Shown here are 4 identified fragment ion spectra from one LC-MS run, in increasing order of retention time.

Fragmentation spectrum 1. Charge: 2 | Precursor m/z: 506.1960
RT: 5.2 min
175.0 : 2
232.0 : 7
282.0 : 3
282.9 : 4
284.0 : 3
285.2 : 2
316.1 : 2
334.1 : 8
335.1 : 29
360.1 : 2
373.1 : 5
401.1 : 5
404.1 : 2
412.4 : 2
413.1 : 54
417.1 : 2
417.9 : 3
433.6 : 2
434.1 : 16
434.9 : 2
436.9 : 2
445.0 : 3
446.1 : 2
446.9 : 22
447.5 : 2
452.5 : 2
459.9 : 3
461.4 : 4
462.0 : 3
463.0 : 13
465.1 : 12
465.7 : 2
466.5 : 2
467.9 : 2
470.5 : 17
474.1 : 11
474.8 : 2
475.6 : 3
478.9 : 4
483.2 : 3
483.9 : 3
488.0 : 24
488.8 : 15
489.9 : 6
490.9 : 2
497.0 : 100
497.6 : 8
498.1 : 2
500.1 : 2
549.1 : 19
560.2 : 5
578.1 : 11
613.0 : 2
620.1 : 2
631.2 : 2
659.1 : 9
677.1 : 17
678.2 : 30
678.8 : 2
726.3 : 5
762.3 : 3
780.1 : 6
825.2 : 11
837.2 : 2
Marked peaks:
175.0,y1
232.0,y2
335.1,y3
434.1,y4
549.1,y5
678.2,y6
825.2,y7
413.1,y7++
334.1,b3
463.0,b4
578.1,b5
677.1,b6
780.1,b7
837.2,b8
445.0,b4-H2O
560.2,b5-H2O
659.1,b6-H2O
762.3,b7-H2O
497.0,precursor-H2O++
434.9,y4 isotope
Leading candidate: ADM[+15.9949]EDVCGR
How sure: very high, 99%
Elemental formula: C37H62N12O17S2; Calculated monoisotopic mass: 1010.3797 Da; Species: Homo sapiens; Precursor neutral mass: 1010.377 Da; Termini: one end was not made by the enzyme

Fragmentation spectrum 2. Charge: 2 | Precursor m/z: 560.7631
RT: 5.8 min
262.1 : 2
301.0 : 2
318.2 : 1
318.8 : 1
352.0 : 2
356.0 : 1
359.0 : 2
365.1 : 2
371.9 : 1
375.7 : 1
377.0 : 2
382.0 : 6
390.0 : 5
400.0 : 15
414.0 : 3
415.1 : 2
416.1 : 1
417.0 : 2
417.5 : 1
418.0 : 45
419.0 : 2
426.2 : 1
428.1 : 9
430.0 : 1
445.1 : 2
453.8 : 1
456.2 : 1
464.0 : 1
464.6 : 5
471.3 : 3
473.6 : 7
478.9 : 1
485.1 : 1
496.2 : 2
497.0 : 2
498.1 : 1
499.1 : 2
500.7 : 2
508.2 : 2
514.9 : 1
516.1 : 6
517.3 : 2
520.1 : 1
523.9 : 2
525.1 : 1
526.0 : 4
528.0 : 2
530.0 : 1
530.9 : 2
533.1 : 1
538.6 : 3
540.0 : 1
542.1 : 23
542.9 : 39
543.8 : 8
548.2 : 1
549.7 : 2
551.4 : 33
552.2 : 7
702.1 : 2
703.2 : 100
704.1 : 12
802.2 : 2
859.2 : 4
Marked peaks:
703.2,y7
473.6,y10++
418.0,b5
359.0,y3-H2O
301.0,b4-H2O
400.0,b5-H2O
390.0,a5
551.4,precursor-H2O++
419.0,b5 isotope
704.1,y7 isotope
Leading candidate: SSSGVPGTADSR
How sure: very high, 99%
Elemental formula: C43H73N15O20; Calculated monoisotopic mass: 1119.5156 Da; Species: Homo sapiens; Precursor neutral mass: 1119.512 Da; Termini: one end was not made by the enzyme

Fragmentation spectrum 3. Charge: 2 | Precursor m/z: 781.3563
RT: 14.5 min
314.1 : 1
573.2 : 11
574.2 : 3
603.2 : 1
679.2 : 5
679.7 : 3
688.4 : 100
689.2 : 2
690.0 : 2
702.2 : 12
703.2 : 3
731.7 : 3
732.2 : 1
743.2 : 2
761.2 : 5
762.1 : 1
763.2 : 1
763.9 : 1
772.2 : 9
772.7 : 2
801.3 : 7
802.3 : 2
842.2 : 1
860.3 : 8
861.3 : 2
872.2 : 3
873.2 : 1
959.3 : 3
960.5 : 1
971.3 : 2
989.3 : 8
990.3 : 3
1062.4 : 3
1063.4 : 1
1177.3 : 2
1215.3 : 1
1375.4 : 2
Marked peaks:
573.2,y5
702.2,y6
801.3,y7
872.2,y8
959.3,y9
1062.4,y10
688.4,y13++
731.7,y14++
761.2,b8
860.3,b9
989.3,b10
679.2,y13-H2O++
743.2,b8-H2O
971.3,b10-H2O
772.2,precursor-H2O++
574.2,y5 isotope
703.2,y6 isotope
762.1,b8 isotope
802.3,y7 isotope
861.3,b9 isotope
873.2,y8 isotope
960.5,y9 isotope
990.3,b10 isotope
1063.4,y10 isotope
Leading candidate: VSPTDCSAVEPEAEK
How sure: very high, 99%
Elemental formula: C64H104N16O27S; Calculated monoisotopic mass: 1560.6978 Da; Species: Homo sapiens; Precursor neutral mass: 1560.698 Da; Termini: one end was not made by the enzyme

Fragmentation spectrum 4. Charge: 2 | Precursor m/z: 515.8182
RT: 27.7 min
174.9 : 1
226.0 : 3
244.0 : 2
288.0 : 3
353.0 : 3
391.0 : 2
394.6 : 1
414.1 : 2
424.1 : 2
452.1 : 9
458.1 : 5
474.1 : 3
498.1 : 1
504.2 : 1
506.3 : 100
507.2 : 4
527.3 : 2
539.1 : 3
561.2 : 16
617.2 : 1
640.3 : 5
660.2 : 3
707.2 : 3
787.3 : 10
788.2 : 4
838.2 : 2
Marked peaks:
640.3,y6
787.3,y7
458.1,y8++
244.0,b2
391.0,b3
504.2,b4
617.2,b5
226.0,b2-H2O
788.2,y7 isotope
Leading candidate: DKFIIPGLK
How sure: high, 90%
Elemental formula: C50H83N11O12; Calculated monoisotopic mass: 1029.6223 Da; Species: Homo sapiens; Precursor neutral mass: 1029.622 Da; Termini: one end was not made by the enzyme

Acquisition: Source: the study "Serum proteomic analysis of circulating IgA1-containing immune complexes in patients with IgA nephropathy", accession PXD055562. The sample comes from Homo sapiens. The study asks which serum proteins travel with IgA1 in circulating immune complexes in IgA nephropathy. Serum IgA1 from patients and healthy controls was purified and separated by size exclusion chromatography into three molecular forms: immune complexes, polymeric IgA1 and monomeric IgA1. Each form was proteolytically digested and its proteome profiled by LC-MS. Digest: trypsin. MS/MS acquired on LTQ Orbitrap Velos. Expect fragment mass errors of up to 0.5 m/z.